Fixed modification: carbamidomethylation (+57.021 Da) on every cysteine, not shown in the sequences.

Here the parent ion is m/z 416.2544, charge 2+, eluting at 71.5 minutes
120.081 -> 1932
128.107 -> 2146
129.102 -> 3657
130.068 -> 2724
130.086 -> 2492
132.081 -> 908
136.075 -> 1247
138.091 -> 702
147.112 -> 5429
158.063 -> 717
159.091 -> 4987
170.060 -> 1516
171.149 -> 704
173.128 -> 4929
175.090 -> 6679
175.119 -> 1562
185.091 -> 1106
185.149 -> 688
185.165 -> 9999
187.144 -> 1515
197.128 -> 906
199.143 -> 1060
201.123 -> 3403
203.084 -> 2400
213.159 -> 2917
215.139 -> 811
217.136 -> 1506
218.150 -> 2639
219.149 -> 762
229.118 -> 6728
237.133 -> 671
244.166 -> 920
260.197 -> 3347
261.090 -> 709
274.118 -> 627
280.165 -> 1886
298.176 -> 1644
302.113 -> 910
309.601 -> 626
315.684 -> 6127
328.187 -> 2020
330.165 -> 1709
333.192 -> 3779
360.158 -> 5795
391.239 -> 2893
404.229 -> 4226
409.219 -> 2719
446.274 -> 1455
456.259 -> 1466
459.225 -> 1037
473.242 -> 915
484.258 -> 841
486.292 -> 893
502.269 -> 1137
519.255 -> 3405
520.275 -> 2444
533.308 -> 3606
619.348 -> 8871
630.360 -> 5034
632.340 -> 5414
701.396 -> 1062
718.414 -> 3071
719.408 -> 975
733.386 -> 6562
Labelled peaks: 147.11: y1+ +K, 260.20: y2+ +I, 391.24: y3+ +M, 520.28: y4+ +E, 619.35: y5+ +V, 718.41: y6+ +V, 213.16: b2+ +IV, 129.10: y1-H2O+, 130.09: y1-NH3+, 502.27: y4-H2O+, 701.40: y6-NH3+, 185.17: a2+, 328.19: internal VVE, 360.16: internal VEM, 459.23: internal VVEM, 473.24: internal VEMI
Top hit: IVVEMIK
ID confidence: near certain
Mods: none; Precursor error: +0.8 ppm; Explained intensity: 34%; Protein: Exportin-5 (XPO5, Q9HAV4); Location: 119-125; Order not shown by the fragments: none

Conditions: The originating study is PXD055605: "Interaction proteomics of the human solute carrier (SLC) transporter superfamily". The material is from Homo sapiens. Affinity purification–mass spectrometry map of protein interactors for about 400 human solute carrier transporters, each expressed as a doxycycline-inducible strep-HA-tagged bait in HEK 293 cells. This subset holds two biological replicate pulldowns of a single bait, SLC15A3. Experimental condition: strain: HEK 293 Jump In T-REx; material: cells; genotype: overexpression of strep-HA-tagged SLC15A3; treatment: doxycycline induction; dose: 1 µg/mL doxycycline; time: 24 h induction; medium: high-glucose DMEM with 10% FBS; extract: StrepTactin affinity purification. Cleaved with trypsin. Acquisition: HCD on Q Exactive.